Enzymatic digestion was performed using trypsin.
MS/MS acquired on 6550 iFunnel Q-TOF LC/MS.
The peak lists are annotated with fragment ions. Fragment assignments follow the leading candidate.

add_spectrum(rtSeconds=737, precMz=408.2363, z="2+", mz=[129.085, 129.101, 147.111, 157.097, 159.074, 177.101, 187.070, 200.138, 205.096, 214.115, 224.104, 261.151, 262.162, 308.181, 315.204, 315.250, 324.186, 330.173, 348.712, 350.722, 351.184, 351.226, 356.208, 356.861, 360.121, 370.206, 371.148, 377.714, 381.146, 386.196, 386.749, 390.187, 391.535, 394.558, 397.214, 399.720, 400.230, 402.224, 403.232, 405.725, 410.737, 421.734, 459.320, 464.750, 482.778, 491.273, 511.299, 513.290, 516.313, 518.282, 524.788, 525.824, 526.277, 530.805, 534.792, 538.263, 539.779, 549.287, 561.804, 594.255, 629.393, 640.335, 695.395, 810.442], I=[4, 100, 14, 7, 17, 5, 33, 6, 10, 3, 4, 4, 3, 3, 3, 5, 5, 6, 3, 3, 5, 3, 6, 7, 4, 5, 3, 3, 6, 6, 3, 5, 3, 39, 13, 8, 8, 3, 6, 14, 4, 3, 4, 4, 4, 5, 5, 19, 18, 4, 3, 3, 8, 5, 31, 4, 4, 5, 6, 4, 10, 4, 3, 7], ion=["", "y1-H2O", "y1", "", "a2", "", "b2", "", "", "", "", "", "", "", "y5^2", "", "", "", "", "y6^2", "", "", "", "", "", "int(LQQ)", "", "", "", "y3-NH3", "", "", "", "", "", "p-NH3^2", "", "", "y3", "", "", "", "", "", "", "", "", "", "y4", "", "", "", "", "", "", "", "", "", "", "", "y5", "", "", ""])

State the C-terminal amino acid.
That is lysine (K).

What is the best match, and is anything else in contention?
#1 DALLQQK (confidence 99%)

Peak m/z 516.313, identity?
m/z 516.313 is assigned as y4, that is, the last 4 residues (LQQK), charge 1+.

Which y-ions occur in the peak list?
y1, y3, y4, y5 and y6.